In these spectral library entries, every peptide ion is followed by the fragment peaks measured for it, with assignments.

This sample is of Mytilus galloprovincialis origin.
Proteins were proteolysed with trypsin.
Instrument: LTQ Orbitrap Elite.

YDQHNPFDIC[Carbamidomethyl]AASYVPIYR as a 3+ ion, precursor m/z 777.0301
mz:100.034 | int:14
mz:100.319 | int:16
mz:100.772 | int:13
mz:102.127 | int:23
mz:106.156 | int:14
mz:110.071 | int:30 | label:immonium H
mz:111.576 | int:13
mz:115.545 | int:13
mz:116.413 | int:12
mz:118.728 | int:13
mz:120.081 | int:26 | label:immonium F
mz:133.043 | int:32 | label:immonium C(cam)
mz:136.076 | int:100 | label:immonium Y
mz:136.138 | int:15
mz:167.187 | int:14
mz:175.119 | int:24 | label:y1
mz:183.149 | int:44
mz:183.587 | int:15
mz:184.071 | int:27
mz:186.249 | int:16
mz:201.569 | int:14
mz:204.673 | int:18
mz:210.634 | int:18
mz:223.107 | int:17
mz:230.170 | int:46
mz:234.967 | int:14
mz:239.271 | int:14
mz:253.255 | int:30
mz:255.248 | int:22
mz:259.253 | int:40
mz:259.274 | int:40
mz:283.140 | int:41
mz:300.245 | int:17
mz:321.156 | int:34 | label:y2-NH3
mz:390.561 | int:17
mz:414.498 | int:17
mz:430.807 | int:17
mz:440.802 | int:18
mz:447.313 | int:37
mz:544.215 | int:32 | label:b4
mz:548.319 | int:61 | label:y4
mz:551.343 | int:21
mz:594.843 | int:19
mz:635.904 | int:21
mz:658.258 | int:33 | label:b5
mz:694.665 | int:20
mz:753.603 | int:26
mz:786.003 | int:24
mz:806.421 | int:25
mz:882.106 | int:22
mz:897.481 | int:66 | label:y7
mz:968.519 | int:44 | label:y8
mz:1017.407 | int:26 | label:b8
mz:1039.555 | int:29 | label:y9
mz:1087.626 | int:25
mz:1199.577 | int:35 | label:y10
mz:1446.487 | int:30
mz:1559.054 | int:27
mz:1574.736 | int:38
mz:1659.875 | int:28
mz:1785.618 | int:30
P(correct): 99%

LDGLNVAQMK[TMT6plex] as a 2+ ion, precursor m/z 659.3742
mz:101.070 | int:2 | label:immonium Q
mz:110.071 | int:18
mz:120.081 | int:8
mz:133.043 | int:2
mz:136.076 | int:3
mz:143.118 | int:5
mz:171.113 | int:3
mz:175.119 | int:2
mz:183.113 | int:6
mz:186.124 | int:7
mz:188.160 | int:3
mz:201.123 | int:6 | label:a2
mz:214.118 | int:4
mz:228.134 | int:4
mz:229.118 | int:15 | label:b2
mz:230.170 | int:38 | label:cleaved tag
mz:240.134 | int:2
mz:251.248 | int:63
mz:253.254 | int:31
mz:255.249 | int:22
mz:255.261 | int:69
mz:257.255 | int:29
mz:259.262 | int:22
mz:259.274 | int:100
mz:268.129 | int:3 | label:b3-H2O
mz:273.212 | int:6
mz:281.113 | int:3
mz:285.156 | int:5
mz:286.139 | int:24 | label:b3
mz:340.187 | int:3
mz:345.197 | int:12
mz:351.312 | int:3
mz:353.218 | int:4
mz:355.161 | int:2
mz:371.229 | int:4
mz:374.223 | int:3
mz:376.275 | int:25 | label:y1
mz:400.182 | int:3
mz:402.218 | int:6
mz:489.360 | int:4
mz:507.316 | int:15 | label:y2
mz:515.281 | int:2
mz:544.292 | int:3
mz:576.391 | int:7
mz:584.360 | int:8
mz:612.358 | int:4
mz:618.346 | int:4 | label:y3-NH3
mz:635.374 | int:12 | label:y3
mz:705.435 | int:3
mz:706.411 | int:20 | label:y4
mz:713.403 | int:2
mz:734.392 | int:3
mz:741.399 | int:8
mz:805.479 | int:4 | label:y5
mz:810.415 | int:2
mz:828.429 | int:5
mz:871.446 | int:3
mz:919.517 | int:2 | label:y6
mz:941.511 | int:2
mz:972.594 | int:10
mz:1083.527 | int:3
mz:1159.651 | int:13
mz:1162.662 | int:8
mz:1316.781 | int:7
P(correct): 99%

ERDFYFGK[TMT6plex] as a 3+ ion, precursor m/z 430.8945
mz:110.071 | int:3
mz:115.002 | int:4
mz:119.049 | int:5
mz:120.081 | int:100 | label:immonium F
mz:135.377 | int:3
mz:136.076 | int:61 | label:immonium Y
mz:139.265 | int:5
mz:145.773 | int:3
mz:149.708 | int:3
mz:159.530 | int:3
mz:172.773 | int:4
mz:173.128 | int:3
mz:200.353 | int:3
mz:230.170 | int:8 | label:cleaved tag
mz:251.113 | int:7
mz:251.247 | int:10
mz:253.254 | int:14
mz:254.519 | int:4
mz:255.248 | int:9
mz:257.255 | int:25
mz:257.267 | int:7
mz:259.120 | int:3
mz:259.262 | int:17
mz:259.274 | int:9
mz:261.268 | int:22
mz:269.124 | int:8 | label:b2-NH3
mz:278.539 | int:4
mz:286.149 | int:4 | label:b2
mz:306.571 | int:5
mz:327.300 | int:3
mz:329.192 | int:8
mz:342.651 | int:2
mz:349.194 | int:4
mz:359.211 | int:5
mz:366.139 | int:5
mz:376.275 | int:10 | label:y1
mz:383.167 | int:5 | label:b3-H2O
mz:384.151 | int:4 | label:b3-NH3
mz:387.165 | int:4
mz:401.176 | int:29 | label:b3
mz:433.296 | int:53 | label:y2
mz:518.491 | int:4
mz:520.251 | int:19 | label:a4
mz:546.379 | int:6
mz:547.262 | int:4
mz:548.247 | int:16 | label:b4
mz:554.542 | int:4
mz:580.363 | int:11 | label:y3
mz:584.332 | int:5
mz:593.788 | int:4
mz:683.280 | int:6
mz:683.312 | int:26 | label:a5
mz:711.307 | int:9 | label:b5
mz:754.858 | int:5
mz:936.989 | int:5
mz:1102.793 | int:6
mz:1103.009 | int:9
mz:1229.347 | int:8
mz:1265.522 | int:6
mz:1274.369 | int:6
mz:1302.952 | int:6
P(correct): 99%

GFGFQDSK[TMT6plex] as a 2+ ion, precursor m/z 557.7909
mz:101.070 | int:6 | label:immonium Q
mz:103.054 | int:1
mz:110.071 | int:5
mz:120.081 | int:100 | label:immonium F
mz:133.043 | int:1
mz:136.076 | int:6
mz:141.102 | int:1
mz:148.076 | int:2
mz:165.102 | int:6
mz:177.102 | int:95 | label:a2
mz:181.061 | int:2
mz:183.113 | int:1
mz:186.123 | int:1
mz:188.160 | int:2
mz:193.097 | int:4
mz:199.071 | int:2
mz:201.123 | int:3
mz:203.102 | int:2
mz:205.097 | int:33 | label:b2
mz:215.082 | int:1
mz:227.066 | int:3
mz:230.170 | int:29 | label:cleaved tag
mz:244.093 | int:2 | label:internal-QD
mz:244.108 | int:1 | label:b3-H2O
mz:253.241 | int:14
mz:253.254 | int:19
mz:255.248 | int:21
mz:257.255 | int:49
mz:257.267 | int:14
mz:259.108 | int:1
mz:259.261 | int:28
mz:262.118 | int:18 | label:b3
mz:271.108 | int:1
mz:273.176 | int:1
mz:276.134 | int:2 | label:internal-FQ
mz:279.149 | int:4
mz:306.182 | int:1
mz:307.144 | int:1
mz:313.244 | int:1
mz:315.260 | int:2
mz:328.129 | int:2
mz:330.270 | int:3
mz:343.254 | int:4
mz:346.155 | int:1
mz:351.312 | int:2
mz:363.182 | int:4
mz:376.276 | int:19 | label:y1
mz:381.191 | int:2
mz:397.166 | int:1
mz:433.187 | int:1
mz:442.321 | int:3
mz:451.158 | int:1
mz:463.307 | int:42 | label:y2
mz:560.322 | int:2 | label:y3-H2O
mz:576.354 | int:3
mz:577.330 | int:1
mz:578.334 | int:42 | label:y3
mz:671.354 | int:1
mz:688.382 | int:3 | label:y4-H2O
mz:689.366 | int:19 | label:y4-NH3
mz:706.392 | int:18 | label:y4
mz:853.461 | int:1 | label:y5
mz:910.481 | int:3 | label:y6
mz:936.231 | int:1
P(correct): 99%